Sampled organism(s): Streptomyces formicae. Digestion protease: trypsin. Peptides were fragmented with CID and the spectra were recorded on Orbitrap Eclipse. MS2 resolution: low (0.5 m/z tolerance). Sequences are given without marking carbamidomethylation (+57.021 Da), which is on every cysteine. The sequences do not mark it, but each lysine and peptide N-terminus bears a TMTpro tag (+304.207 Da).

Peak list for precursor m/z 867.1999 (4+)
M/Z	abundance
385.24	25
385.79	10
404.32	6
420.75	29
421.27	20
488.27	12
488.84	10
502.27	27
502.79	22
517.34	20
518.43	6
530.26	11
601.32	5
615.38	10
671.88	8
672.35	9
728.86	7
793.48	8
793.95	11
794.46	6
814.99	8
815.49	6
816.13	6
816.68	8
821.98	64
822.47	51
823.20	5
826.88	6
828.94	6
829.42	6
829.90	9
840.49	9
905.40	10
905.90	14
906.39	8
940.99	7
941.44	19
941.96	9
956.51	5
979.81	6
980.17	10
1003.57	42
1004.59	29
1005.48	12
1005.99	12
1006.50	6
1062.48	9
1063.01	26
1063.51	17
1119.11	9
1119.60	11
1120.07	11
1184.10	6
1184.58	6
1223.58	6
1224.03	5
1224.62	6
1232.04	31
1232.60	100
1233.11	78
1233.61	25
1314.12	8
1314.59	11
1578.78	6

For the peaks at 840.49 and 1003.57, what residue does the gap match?
Observed 163.08, residue mass 163.06, matched to tyrosine (Y).

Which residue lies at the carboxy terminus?
Arginine, symbol R.

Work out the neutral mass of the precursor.
Multiplying (m/z − 1.00728) by 4 gives a neutral mass of 3464.770 Da.

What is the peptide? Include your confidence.
VLHDAYPELNEASAFDQIDKAPEER
Estimated probability: 99%

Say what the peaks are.
385.24 b4++; 404.32 b1; 420.75 b5++; 502.27 b6++; 517.34 b2; 518.43 b2 M+1; 530.26 y4; 601.32 y5; 615.38 b8++; 672.35 b9++; 728.86 b10++; 793.48 b11++; 821.98 y19+++; 822.47 b5-H2O; 828.94 b12++; 840.49 b5; 905.90 y13++; 941.44 y14++; 979.81 b21+++; 1003.57 b6; 1004.59 b6 M+1; 1005.99 y15++ or b22-H2O+++; 1063.01 y16++; 1119.11 y17++; 1232.60 y19++; 1314.12 y20++